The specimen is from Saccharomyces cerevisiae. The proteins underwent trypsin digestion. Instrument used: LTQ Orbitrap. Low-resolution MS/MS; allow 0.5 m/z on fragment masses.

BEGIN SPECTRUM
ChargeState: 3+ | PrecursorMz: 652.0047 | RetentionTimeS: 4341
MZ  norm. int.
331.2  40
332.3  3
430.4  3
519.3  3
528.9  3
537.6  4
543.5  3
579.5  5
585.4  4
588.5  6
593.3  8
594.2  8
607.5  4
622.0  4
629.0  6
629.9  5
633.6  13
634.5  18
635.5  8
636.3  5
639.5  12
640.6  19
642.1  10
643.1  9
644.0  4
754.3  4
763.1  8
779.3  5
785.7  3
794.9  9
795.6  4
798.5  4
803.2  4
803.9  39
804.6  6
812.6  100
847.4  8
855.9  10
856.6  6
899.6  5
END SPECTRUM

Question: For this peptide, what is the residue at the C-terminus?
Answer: Residue: lysine (K).

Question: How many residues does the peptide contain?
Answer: It has 18 residues.

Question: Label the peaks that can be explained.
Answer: y3 331.2; y4 430.4; y5 543.5; b11²⁺ 585.4; y10²⁺ 588.5; b6 593.3; b12-H2O²⁺ 633.6; b12²⁺ 642.1; b14²⁺ 763.1; b8 779.3; y7 785.7; b15-H2O²⁺ or b15-NH3²⁺ 803.9; b15²⁺ 812.6; b16²⁺ 855.9; y8 899.6

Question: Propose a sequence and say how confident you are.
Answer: {"ASHPLSSVFENNQLVSPK": "secure"}

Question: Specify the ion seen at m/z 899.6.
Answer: m/z 899.6 represents y8, namely the last 8 residues (NNQLVSPK), charge 1+.